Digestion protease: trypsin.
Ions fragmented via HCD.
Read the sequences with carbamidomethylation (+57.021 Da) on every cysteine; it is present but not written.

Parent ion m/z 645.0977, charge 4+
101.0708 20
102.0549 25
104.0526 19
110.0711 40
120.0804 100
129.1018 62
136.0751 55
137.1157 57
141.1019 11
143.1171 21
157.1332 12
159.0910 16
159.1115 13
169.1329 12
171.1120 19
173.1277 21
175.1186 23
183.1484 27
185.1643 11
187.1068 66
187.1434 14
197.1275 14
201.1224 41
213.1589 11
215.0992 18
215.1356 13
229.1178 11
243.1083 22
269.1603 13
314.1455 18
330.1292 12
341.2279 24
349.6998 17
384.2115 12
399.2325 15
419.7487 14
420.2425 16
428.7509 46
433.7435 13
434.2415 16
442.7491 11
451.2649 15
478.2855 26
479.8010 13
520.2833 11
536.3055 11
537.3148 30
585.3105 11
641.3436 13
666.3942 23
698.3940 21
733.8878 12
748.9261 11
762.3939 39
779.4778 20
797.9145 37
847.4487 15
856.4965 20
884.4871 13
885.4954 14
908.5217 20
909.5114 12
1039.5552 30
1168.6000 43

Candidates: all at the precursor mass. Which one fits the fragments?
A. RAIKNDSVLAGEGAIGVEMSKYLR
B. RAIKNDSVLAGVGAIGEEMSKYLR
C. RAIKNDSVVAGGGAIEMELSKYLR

C = RAIKNDSVVAGGGAIEMELSKYLR. Totals of matched b and y ions: 9 for A, 9 for B and 18 for C.

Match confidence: 0.99
Assigned peaks: y1 175.1186; y3 451.2649; y5 666.3942; y6 779.4778; y7 908.5217; y8 1039.5552; y8(2+) 520.2833; y9 1168.6000; y10(2+) 641.3436; y13(2+) 733.8878; y14(2+) 762.3939; y15(2+) 797.9145; y16(2+) 847.4487; b3 341.2279; b6 698.3940; b6(2+) 349.6998; b8 884.4871; b8(2+) 442.7491; y3-NH3 434.2415; b7-H2O(2+) 384.2115; b8-H2O(2+) 433.7435; a8 856.4965; int(AGGG) 243.1083; immonium E 102.0549; immonium M 104.0526; immonium Y 136.0751; b8 M+1 885.4954